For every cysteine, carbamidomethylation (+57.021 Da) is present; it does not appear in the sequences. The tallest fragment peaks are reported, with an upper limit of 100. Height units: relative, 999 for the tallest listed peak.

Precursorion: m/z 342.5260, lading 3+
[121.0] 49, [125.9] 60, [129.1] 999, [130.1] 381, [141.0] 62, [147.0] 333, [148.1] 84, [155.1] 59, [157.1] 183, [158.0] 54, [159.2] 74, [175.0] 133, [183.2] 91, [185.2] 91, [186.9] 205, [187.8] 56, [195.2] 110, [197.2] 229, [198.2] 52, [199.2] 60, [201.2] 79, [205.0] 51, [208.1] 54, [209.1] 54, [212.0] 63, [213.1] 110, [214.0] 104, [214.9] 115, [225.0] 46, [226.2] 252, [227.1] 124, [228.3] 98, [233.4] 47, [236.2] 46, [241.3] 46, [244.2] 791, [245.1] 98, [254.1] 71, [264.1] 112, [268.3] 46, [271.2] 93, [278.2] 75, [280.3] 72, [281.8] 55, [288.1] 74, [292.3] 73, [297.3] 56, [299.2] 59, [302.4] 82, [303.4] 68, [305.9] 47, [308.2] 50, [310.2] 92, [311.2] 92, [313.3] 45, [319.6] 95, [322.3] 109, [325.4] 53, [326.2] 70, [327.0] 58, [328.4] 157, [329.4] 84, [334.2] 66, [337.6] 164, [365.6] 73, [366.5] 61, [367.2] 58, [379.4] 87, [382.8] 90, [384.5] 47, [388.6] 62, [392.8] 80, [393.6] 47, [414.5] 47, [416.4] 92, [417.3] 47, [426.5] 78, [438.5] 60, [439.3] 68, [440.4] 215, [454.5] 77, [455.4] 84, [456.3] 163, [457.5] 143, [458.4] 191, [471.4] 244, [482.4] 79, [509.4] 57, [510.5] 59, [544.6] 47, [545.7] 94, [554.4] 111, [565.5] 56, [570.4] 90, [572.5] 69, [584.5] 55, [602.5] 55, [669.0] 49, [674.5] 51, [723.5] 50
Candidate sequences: {"IDVKNPDPK": 0.99}
PTMs: none; Formula: C45H76N12O15; Mass error: +0.8 ppm; Cleavages seen: 2 of 8; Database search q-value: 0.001; Observed mass: 1024.556 Da; Order taken from the database: I1-D7
Fragment annotation: 129.1 -> y(1)-H2O, 147.0 -> y(1), 226.2 -> y(2)-H2O, 244.2 -> y(2), 310.2 -> b(3)-H2O, 440.4 -> b(8)++, 456.3 -> y(4) or b(4), 570.4 -> y(5) or b(5)

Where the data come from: Source species: Methylorubrum extorquens PA1. Cleavage enzyme: trypsin. Data were collected with HCD fragmentation on Orbitrap Fusion. Fragment masses are of low resolution, good to about 0.5 m/z.